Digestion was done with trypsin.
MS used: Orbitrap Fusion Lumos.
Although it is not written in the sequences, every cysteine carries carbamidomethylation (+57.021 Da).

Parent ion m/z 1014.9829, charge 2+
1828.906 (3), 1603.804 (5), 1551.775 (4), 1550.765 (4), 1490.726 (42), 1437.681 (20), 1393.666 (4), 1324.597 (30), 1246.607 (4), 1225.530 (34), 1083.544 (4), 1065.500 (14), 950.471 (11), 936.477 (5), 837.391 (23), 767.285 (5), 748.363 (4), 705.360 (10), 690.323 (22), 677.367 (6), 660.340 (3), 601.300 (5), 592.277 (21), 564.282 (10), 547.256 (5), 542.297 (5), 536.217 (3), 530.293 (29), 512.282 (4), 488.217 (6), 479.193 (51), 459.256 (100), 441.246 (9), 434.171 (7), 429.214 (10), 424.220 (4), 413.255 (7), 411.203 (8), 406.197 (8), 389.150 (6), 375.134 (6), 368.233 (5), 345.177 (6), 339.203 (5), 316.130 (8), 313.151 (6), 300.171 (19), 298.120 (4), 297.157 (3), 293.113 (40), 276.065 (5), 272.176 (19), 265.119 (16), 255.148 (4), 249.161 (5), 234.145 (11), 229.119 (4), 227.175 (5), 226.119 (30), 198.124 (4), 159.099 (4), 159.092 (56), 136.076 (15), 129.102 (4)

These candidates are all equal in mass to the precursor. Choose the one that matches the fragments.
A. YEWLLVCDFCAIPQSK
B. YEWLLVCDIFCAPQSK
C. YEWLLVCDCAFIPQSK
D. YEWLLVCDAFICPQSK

B.

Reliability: very strong
Identified fragments:
459.256  y4
159.092  W immonium
479.193  b3
293.113  b2
1225.530  y10
226.119  PQ internal
1324.597  y11
530.293  y5
837.391  y7
690.323  y6
592.277  b4
1437.681  y12
300.171  WL internal
272.176  WL-CO internal
265.119  a2
136.076  Y immonium
1065.500  y9
950.471  y8
234.145  y2
429.214  EWL internal
564.282  a4
705.360  b5
441.246  y4-H2O
316.130  EW internal
411.203  EWL-H2O internal
413.255  WLL internal
488.217  LVCD internal
389.150  CDI internal
375.134  VCD internal
677.367  a5
313.151  PQS internal
345.177  y3-NH3
276.065  CD internal
227.175  LL internal
542.297  EWLL internal
1551.775  y13 13C
129.102  y1-H2O
198.124  PQ-CO internal
229.119  DI internal
512.282  y5-H2O
1550.765  y13
298.120  EW-H2O internal
297.157  APQ internal
536.217  CDIF internal